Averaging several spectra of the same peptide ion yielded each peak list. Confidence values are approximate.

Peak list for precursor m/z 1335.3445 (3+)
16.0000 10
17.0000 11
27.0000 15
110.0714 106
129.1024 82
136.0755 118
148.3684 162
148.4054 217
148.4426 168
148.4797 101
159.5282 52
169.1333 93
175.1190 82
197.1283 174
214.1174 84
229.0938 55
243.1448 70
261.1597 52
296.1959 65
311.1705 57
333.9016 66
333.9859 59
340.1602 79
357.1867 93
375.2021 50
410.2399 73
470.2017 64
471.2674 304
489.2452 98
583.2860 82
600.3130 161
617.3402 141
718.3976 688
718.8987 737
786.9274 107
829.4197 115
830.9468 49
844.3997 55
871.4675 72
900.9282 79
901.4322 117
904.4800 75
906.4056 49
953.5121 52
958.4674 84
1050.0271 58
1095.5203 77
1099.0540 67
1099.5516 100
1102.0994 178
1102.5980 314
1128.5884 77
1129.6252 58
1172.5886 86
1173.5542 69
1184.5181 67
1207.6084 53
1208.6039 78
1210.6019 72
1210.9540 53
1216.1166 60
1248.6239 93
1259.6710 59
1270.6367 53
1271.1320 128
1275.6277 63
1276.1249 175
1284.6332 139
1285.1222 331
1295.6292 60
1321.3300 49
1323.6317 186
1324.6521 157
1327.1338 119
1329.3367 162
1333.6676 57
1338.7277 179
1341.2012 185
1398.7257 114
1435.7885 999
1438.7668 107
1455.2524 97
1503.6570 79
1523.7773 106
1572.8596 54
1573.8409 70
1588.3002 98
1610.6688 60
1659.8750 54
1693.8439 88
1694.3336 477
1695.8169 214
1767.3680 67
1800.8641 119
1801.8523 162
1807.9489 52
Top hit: LFNNKPDEHLDYSN(deam)IPTVVFSHPPIGTVGLTEPQAR, probability 0.99
Modifications: deamidation on N14
Formula: C181H275N47O56
Monoisotopic mass: 4003.0116 Da
Matched intensity: 70%
Bond coverage: 22 of 35
Protein match: Glutathione reductase (gor, P06715)
Position in protein: 325-360
Organism: Escherichia coli
Residues whose order the peaks leave open: L1-F2, P6-D7, S13-I15, P16-V18, P24-I25, G26-V28, G29-T31, P33-A35
Peak annotations:
- Imm-H, 110.0714
- Imm-Y, 136.0755
- y1, 175.1190
- internal NN, 229.0938
- b2-H2O, 243.1448
- b2, 261.1597
- b3-H2O, 357.1867
- b3, 375.2021
- y4, 471.2674
- b4, 489.2452
- y5-NH3, 583.2860
- y5, 600.3130
- b5, 617.3402
- y14++, 718.3976
- y14++ M+1, 718.8987
- y15++, 786.9274
- b7, 829.4197
- y8, 871.4675
- b15++, 901.4322
- y18++, 953.5121
- b8, 958.4674
- b9, 1095.5203
- b19++, 1099.5516
- y21++, 1102.0994
- y21++ M+1, 1102.5980
- y11, 1128.5884
- b21-H2O++, 1207.6084
- b10, 1208.6039
- y33+++, 1210.6019
- y33+++ M+1, 1210.9540
- y34+++, 1248.6239
- y24++, 1259.6710
- b22-H2O++, 1276.1249
- b22++, 1285.1222
- a11, 1295.6292
- b11, 1323.6317
- b23-H2O++, 1324.6521
- prec-H2O+++, 1329.3367
- b23++, 1333.6676
- y13, 1338.7277
- y25++, 1341.2012
- y26++, 1398.7257
- y14, 1435.7885
- y27++, 1455.2524
- y28++, 1523.7773
- y15, 1572.8596
- y15 M+1, 1573.8409
- y29++, 1588.3002
- y16, 1659.8750
- b31-H2O++, 1693.8439
- y31++, 1694.3336
- b32++, 1767.3680
- b15, 1801.8523

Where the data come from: The material is from Escherichia coli. Fragmentation | HCD.